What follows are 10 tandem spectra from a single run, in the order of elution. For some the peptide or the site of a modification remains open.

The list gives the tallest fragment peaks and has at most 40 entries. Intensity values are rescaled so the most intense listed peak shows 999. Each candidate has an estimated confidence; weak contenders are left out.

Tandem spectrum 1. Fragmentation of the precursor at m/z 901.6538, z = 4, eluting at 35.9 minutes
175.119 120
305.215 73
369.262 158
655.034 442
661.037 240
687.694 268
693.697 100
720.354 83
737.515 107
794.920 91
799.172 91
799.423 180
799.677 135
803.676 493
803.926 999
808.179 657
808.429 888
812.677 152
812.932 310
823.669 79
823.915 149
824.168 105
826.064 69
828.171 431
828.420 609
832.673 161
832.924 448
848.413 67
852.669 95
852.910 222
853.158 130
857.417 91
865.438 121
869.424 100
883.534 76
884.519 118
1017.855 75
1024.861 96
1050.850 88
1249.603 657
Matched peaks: y1 (175.119), y9 (865.438), y13 (1249.603), b1 (737.515), b1^2 (369.262), y9-NH3 (848.413), intact tag (305.215)
First choice: (+304.21)-K(+304.21)PS(+79.97)GGSS(+79.97)RGNS(+79.97)RPGT(+79.97)PSAEGGSTSSTLR (confidence 15%); or (+304.21)-K(+304.21)PS(+79.97)GGS(+79.97)SRGNS(+79.97)RPGT(+79.97)PSAEGGSTSSTLR (confidence 15%); or (+304.21)-K(+304.21)PS(+79.97)GGS(+79.97)S(+79.97)RGNSRPGT(+79.97)PSAEGGSTSSTLR (confidence 10%); or (+304.21)-K(+304.21)PSGGS(+79.97)S(+79.97)RGNS(+79.97)RPGT(+79.97)PSAEGGSTSSTLR (confidence 10%)
Neutral mass: 3602.586 Da

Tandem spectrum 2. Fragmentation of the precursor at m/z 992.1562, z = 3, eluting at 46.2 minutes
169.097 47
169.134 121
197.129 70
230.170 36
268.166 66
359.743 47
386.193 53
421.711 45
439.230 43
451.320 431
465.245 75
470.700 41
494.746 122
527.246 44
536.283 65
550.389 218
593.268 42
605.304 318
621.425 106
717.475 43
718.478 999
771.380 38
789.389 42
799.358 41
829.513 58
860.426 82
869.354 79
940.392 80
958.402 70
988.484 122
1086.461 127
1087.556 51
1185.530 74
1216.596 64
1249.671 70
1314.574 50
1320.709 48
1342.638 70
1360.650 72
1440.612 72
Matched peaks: y1 (451.320), y2 (550.389), y3 (621.425), y4 (718.478), y4^2 (359.743), y10 (1249.671), y11 (1320.709), b1 (465.245), b2 (536.283), b6 (958.402), b7 (1086.461), b8 (1185.530), b9 (1314.574), y5-NH3 (829.513), b3-H3PO4 (605.304), b5-H3PO4 (789.389), b5-H2O (869.354), b6-H3PO4 (860.426), b6-H2O (940.392), b7-H3PO4 (988.484), b8-H3PO4 (1087.556), b9-H3PO4 (1216.596), b11-H3PO4 (1360.650), b11-H2O (1440.612), internal PA (169.097), internal PV-CO (169.134), internal PV (197.129), internal PVA (268.166), internal PVAGSD (527.246)
First choice: (+304.21)-C(+57.02)AS(+79.97)PSAQVEGSPVAGSDGSQPAVK(+304.21) (confidence 99%)
Calculated monoisotopic mass: 2973.4400 Da; Neutral mass: 2973.447 Da

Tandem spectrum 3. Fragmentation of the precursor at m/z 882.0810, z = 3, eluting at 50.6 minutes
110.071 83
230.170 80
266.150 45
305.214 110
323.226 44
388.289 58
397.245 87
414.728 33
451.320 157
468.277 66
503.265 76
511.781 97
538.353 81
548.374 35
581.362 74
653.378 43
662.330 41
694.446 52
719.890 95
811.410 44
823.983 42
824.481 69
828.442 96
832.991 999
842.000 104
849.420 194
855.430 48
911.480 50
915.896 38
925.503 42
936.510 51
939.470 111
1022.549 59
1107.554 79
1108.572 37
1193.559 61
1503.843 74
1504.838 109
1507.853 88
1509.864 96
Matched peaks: y1 (451.320), y4^2 (397.245), y6 (1022.549), y6^2 (511.781), y9^2 (662.330), b1 (468.277), b2 (581.362), b3 (694.446), y6-NH3^2 (503.265), precursor-H3PO4^3 (849.420), intact tag (305.214)
First choice: (+304.21)-YLLS(+79.97)ESEDEGDNDGERK(+304.21) (confidence 65%); or (+304.21)-YLLSES(+79.97)EDEGDNDGERK(+304.21) (confidence 35%)
Neutral mass: 2643.221 Da

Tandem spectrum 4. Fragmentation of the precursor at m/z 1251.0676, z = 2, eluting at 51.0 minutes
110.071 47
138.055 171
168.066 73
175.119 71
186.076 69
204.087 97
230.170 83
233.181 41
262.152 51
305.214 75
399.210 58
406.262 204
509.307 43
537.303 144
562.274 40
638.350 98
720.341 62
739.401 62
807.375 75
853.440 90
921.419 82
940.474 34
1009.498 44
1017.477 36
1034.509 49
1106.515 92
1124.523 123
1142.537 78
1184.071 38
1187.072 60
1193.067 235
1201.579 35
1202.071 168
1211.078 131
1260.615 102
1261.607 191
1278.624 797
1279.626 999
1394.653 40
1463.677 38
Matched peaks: y1 (175.119), y2 (262.152), y3 (399.210), y4 (562.274), y6 (720.341), y7 (807.375), y8 (921.419), y9 (1034.509), y11 (1278.624), b1 (406.262), b2 (537.303), b3 (638.350), b4 (739.401), b5 (853.440), b6 (940.474), y9-NH3 (1017.477), y11-H2O (1260.615), y11-NH3 (1261.607), b7-H3PO4 (1009.498), b8-H3PO4 (1124.523), a2 (509.307), precursor-H3PO4^2 (1201.579), immonium H (110.071), intact tag (305.214), precursor-H3PO4^2 iso1 (1202.071), y11 iso1 (1279.626)
First choice: (+304.21)-TMTTNSS(+79.97)DPFLNSGTYHSR with an M+1 precursor (confidence 95%)
Calculated monoisotopic mass: 2499.1062 Da; Neutral mass: 2500.121 Da (M+1 peak)

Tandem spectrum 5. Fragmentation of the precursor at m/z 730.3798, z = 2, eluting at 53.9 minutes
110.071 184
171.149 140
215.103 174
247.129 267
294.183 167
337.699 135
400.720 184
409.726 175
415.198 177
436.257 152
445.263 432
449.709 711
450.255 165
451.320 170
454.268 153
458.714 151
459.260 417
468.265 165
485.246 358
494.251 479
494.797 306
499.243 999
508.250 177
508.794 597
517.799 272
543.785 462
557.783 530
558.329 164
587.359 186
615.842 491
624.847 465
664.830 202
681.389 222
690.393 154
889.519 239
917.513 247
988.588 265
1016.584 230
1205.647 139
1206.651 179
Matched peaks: y2 (247.129), y4 (445.263), b5^2 (415.198), b6^2 (458.714), b7^2 (508.250), b8^2 (557.783), b10^2 (664.830), b3-H3PO4 (587.359), b6-H3PO4^2 (409.726), b6-H2O^2 (449.709), b7-H3PO4 (917.513), b7-H3PO4^2 (459.260), b7-H2O^2 (499.243), b8-H3PO4 (1016.584), b8-H3PO4^2 (508.794), b9-H3PO4^2 (558.329), b10-H3PO4^2 (615.842), precursor-H3PO4^2 (681.389), internal VD (215.103)
First choice: (+304.21)-RGS(+79.97)SGSVVVDL (confidence 90%); or (+304.21)-RGSS(+79.97)GSVVVDL (confidence 5%)
Calculated monoisotopic mass: 1458.7404 Da; Neutral mass: 1458.745 Da

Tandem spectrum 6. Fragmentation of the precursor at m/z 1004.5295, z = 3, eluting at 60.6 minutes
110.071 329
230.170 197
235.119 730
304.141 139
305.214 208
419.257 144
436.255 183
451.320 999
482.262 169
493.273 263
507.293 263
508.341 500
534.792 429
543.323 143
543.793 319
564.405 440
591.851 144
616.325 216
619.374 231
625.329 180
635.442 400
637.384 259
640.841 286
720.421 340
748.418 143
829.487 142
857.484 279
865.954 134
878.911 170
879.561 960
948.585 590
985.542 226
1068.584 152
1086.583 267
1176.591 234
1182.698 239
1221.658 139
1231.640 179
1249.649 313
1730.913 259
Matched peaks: y1 (451.320), y2 (564.405), y3 (635.442), y5 (879.561), y8^2 (640.841), b1 (419.257), b3 (619.374), b4 (720.421), b5 (857.484), b6 (985.542), b6^2 (493.273), b7 (1086.583), b7^2 (543.793), b8 (1249.649), b8^2 (625.329), b13 (1730.913), b13^2 (865.954), y6-H3PO4 (948.585), y7-H3PO4^2 (543.323), y8-H3PO4 (1182.698), y8-H3PO4^2 (591.851), b7-H2O (1068.584), b7-H2O^2 (534.792), b8-H2O (1231.640), b8-H2O^2 (616.325), a5 (829.487), a8 (1221.658), internal PH (235.119), internal PVVAD (482.262), immonium H (110.071), intact tag (305.214)
First choice: (+304.21)-NLSTHQTYPVVADPHS(+79.97)PFAIK(+304.21) with an M+1 precursor (confidence 99%)
Calculated monoisotopic mass: 3009.5611 Da; Neutral mass: 3010.567 Da (M+1 peak)

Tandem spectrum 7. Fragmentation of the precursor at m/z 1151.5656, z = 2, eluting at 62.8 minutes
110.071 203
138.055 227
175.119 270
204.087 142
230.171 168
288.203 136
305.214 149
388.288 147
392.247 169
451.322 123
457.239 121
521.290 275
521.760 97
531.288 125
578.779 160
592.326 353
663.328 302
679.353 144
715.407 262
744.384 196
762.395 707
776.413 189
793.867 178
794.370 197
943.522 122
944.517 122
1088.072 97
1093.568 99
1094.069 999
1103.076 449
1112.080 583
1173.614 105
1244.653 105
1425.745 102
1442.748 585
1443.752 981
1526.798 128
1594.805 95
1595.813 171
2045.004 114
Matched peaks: y1 (175.119), y2 (288.203), y5 (531.288), y7 (715.407), y9 (943.522), y11 (1173.614), y12 (1244.653), y14 (1442.748), b1 (392.247), b2 (521.290), b3 (592.326), b4 (679.353), y4-NH3 (457.239), b5-H3PO4 (762.395), intact tag (305.214), y9 iso1 (944.517), y14 iso1 (1443.752)
First choice: (+304.21)-SEAST(+79.97)PTATEVEALGGELR (confidence 98%)
Calculated monoisotopic mass: 2301.1062 Da; Neutral mass: 2301.117 Da

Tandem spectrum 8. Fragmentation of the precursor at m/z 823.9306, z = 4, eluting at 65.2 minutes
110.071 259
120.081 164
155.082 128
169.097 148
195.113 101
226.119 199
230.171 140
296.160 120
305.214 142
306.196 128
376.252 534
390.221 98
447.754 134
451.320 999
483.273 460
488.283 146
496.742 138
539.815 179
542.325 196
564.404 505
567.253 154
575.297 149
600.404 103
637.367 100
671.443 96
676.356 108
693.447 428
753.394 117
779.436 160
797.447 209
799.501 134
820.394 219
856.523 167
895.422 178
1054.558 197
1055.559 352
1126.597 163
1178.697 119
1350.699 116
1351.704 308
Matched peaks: y1 (451.320), y2 (564.404), y3 (693.447), b1 (376.252), b6 (895.422), y10-NH3 (1350.699), b3-H3PO4 (542.325), b5-H2O (820.394), b6-H3PO4 (797.447), internal GP (155.082), internal PA (169.097), internal GPA (226.119), immonium H (110.071), intact tag (305.214), y10-NH3 iso1 (1351.704)
First choice: (+304.21)-APS(+79.97)PTGPALISGASPVHC(+57.02)AADGTVELK(+304.21) with an M+1 precursor (confidence 60%)
Neutral mass: 3291.693 Da (M+1 peak)

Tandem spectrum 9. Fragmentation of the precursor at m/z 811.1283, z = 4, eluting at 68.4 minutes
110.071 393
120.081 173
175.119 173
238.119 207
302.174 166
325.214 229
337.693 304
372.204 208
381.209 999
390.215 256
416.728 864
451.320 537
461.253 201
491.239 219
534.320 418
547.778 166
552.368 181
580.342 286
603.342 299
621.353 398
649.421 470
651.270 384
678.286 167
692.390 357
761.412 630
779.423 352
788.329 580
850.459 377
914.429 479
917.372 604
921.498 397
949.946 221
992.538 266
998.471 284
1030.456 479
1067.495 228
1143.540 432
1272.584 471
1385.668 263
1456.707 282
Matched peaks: y1 (175.119), y4 (491.239), y5 (651.270), y6 (788.329), y7 (917.372), y8 (1030.456), y9 (1143.540), y10 (1272.584), y11 (1385.668), y12 (1456.707), y17^2 (914.429), y18^2 (949.946), y19^2 (998.471), b3 (534.320), b4 (621.353), b5 (692.390), b6 (779.423), b7 (850.459), b8 (921.498), b9 (992.538), b4-H2O (603.342), b6-H2O (761.412), immonium H (110.071)
First choice: (+304.21)-ASASASAAASS(+79.97)PAGGGAEALELLEHC(+57.02)GVC(+57.02)R (confidence 85%); or (+304.21)-ASASASAAAS(+79.97)SPAGGGAEALELLEHC(+57.02)GVC(+57.02)R (confidence 10%)
Calculated monoisotopic mass: 3240.4865 Da; Neutral mass: 3240.484 Da

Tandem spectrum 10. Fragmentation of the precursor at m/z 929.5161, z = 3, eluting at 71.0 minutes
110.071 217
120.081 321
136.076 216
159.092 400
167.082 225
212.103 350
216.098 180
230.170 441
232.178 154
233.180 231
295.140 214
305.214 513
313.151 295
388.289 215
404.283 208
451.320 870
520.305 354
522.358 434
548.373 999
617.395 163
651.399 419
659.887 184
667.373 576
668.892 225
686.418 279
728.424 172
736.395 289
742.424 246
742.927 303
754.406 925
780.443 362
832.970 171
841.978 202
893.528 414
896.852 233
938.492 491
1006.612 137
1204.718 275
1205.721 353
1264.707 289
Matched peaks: y1 (451.320), y2 (522.358), y3 (651.399), y4 (780.443), y5 (893.528), y6 (1006.612), y8 (1204.718), b1 (404.283), b7-H3PO4^2 (668.892), b8-H3PO4^2 (742.424), b11-NH3^2 (938.492), immonium F (120.081), intact tag (305.214), b8-H3PO4^2 iso1 (742.927), y8 iso1 (1205.721)
First choice: (+304.21)-VSK(+304.21)NS(+79.97)ETFPTILEEAK(+304.21) with an M+1 precursor (confidence 45%); or (+304.21)-VSK(+304.21)NSET(+79.97)FPTILEEAK(+304.21) with an M+1 precursor (confidence 25%); or (+304.21)-VS(+79.97)K(+304.21)NSETFPTILEEAK(+304.21) with an M+1 precursor (confidence 25%)
Neutral mass: 2785.526 Da (M+1 peak)

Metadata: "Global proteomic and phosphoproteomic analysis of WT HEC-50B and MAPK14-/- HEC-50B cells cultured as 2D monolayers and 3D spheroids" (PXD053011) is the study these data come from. The analysed material came from Homo sapiens. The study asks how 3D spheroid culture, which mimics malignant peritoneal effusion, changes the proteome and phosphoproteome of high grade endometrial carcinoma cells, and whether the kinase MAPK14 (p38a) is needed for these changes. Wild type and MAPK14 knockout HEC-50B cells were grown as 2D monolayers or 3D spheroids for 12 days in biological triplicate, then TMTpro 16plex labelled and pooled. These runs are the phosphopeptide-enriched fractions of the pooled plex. Conditions of this sample: strain: HEC-50B; material: cells; time: 12 days culture; extract: phosphopeptides (Fe-NTA enrichment); mixed conditions: wild type and MAPK14 knockout, 2D monolayer and 3D spheroid; fraction: 3. Proteolysis was carried out with trypsin. Instrument and fragmentation method: Orbitrap Exploris 480, HCD.